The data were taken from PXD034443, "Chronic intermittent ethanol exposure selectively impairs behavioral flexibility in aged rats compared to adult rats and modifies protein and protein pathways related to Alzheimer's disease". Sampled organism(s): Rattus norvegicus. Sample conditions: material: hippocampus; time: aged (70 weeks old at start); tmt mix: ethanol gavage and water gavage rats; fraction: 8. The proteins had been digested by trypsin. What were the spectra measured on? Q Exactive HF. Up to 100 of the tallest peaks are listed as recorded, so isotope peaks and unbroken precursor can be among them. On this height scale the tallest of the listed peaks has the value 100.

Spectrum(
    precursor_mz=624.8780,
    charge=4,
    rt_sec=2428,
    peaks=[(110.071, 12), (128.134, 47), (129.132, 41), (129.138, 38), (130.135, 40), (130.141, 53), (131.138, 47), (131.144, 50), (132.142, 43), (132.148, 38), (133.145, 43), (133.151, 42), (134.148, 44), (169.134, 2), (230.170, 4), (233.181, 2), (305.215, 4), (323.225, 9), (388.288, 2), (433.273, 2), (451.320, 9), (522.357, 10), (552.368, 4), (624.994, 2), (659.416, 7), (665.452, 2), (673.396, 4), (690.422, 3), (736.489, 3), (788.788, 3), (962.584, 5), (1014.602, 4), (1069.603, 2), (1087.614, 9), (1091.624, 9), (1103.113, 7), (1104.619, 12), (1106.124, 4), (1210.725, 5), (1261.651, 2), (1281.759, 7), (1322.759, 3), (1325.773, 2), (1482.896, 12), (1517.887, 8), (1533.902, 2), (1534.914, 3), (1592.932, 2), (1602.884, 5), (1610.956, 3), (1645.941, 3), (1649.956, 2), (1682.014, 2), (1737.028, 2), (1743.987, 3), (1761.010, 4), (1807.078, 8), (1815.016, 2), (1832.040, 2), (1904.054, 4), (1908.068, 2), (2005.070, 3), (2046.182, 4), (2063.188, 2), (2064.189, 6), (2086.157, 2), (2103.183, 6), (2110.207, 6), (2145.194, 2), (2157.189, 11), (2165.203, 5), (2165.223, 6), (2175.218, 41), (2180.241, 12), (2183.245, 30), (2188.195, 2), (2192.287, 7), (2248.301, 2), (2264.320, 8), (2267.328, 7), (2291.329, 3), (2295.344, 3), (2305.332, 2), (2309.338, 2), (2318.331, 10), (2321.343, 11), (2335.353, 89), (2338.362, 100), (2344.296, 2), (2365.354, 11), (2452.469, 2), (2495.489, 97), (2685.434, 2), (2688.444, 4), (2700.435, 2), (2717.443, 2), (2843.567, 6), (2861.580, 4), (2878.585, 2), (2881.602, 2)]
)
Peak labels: 451.320 [y1+ +K(tmtpro)], 552.368 [y2+ +T], 665.452 [y3+ +L], 736.489 [y4+ +A], 962.584 [y6+ +PE], 1482.896 [y11+], 1610.956 [y12+ +Q], 1807.078 [y14+ +PV], 433.273 [b1+ +(tmtpro)-Q], 690.422 [b3+ +TR], 1014.602 [b6+ +PVQ], 1210.725 [b8+ +PV], 1281.759 [b9+ +A], 1534.914 [b11+ +PR], 1761.010 [b13+ +PE], 1832.040 [b14+ +A], 2046.182 [b16+ +LT], 1592.932 [y12-H2O+], 673.396 [b3-NH3+], 1517.887 [b11-NH3+], 1743.987 [b13-NH3+], 1815.016 [b14-NH3+], 305.215 [cleaved tag], 128.134 [reporter ion], 129.132 [reporter ion], 129.138 [reporter ion], 130.135 [reporter ion], 130.141 [reporter ion], 131.138 [reporter ion], 131.144 [reporter ion], 132.142 [reporter ion], 132.148 [reporter ion], 133.145 [reporter ion], 133.151 [reporter ion], 134.148 [reporter ion]
Suggested sequence: (tmtpro)-QTRPVQPVAPRPEALTK(tmtpro) 0.90
PTMs: a TMTpro tag on the N-terminus and a TMTpro tag on K17; Chemical formula: C99[13C]14H192N28[15N]4O30; Explained intensity: 49%; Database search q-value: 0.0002; Source protein: Guanine nucleotide exchange factor DBS (Mcf2l, Q63406); Species: Rattus norvegicus; Stretches of unproven order: T2-R3, P4-V5, P7-V8, P10-R11, P12-E13